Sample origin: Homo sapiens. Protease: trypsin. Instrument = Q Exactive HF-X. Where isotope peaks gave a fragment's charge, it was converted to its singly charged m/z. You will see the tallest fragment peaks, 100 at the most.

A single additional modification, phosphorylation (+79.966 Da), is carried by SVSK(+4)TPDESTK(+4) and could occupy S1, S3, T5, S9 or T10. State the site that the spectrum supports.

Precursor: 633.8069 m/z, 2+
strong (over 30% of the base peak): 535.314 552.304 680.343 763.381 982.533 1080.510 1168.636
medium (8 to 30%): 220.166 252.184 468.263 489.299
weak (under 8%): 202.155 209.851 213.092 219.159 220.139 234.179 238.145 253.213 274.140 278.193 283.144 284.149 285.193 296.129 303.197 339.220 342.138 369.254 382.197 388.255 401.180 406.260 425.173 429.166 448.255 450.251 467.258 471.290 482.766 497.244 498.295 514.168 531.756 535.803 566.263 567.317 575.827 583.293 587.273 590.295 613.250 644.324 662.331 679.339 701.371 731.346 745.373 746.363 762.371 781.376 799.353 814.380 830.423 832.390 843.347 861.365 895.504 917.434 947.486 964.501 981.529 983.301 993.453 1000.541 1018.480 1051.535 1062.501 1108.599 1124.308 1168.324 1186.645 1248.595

T5 is the site: SVSK(+4)T(ph)PDESTK(+4). When tested against b_3 at 274.140, b_4 at 406.260 and y_8++ at 497.244, the placement at T5 holds and the placement at S3 does not. When tested against b_4 at 406.260, y_8++ at 497.244 and y_9 at 1080.510, the placement at T5 holds and the placement at S1 does not. y_3 at 339.220, y_4 at 468.263 and y_6 at 680.343: consistent with T5, not with S9.

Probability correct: 99%
Labelled peaks: 252.184 = y_2; 339.220 = y_3; 468.263 = y_4; 583.293 = y_5; 680.343 = y_6; 861.365 = y_7; 497.244 = y_8++; 1080.510 = y_9; 590.295 = y_10++; 274.140 = b_3; 406.260 = b_4; 587.273 = b_5; 799.353 = b_7; 234.179 = y_2-H2O; 450.251 = y_4-H2O; 566.263 = y_5-NH3; 283.144 = y_5-H2O++; 662.331 = y_6-H2O; 763.381 = y_7-H3PO4; 843.347 = y_7-H2O; 382.197 = y_7-H3PO4++; 895.504 = y_8-H3PO4; 448.255 = y_8-H3PO4++; 982.533 = y_9-H3PO4; 1062.501 = y_9-H2O; 531.756 = y_9-H2O++; 388.255 = b_4-H2O; 489.299 = b_5-H3PO4; 701.371 = b_7-H3PO4; 830.423 = b_8-H3PO4; 429.166 = internal PDES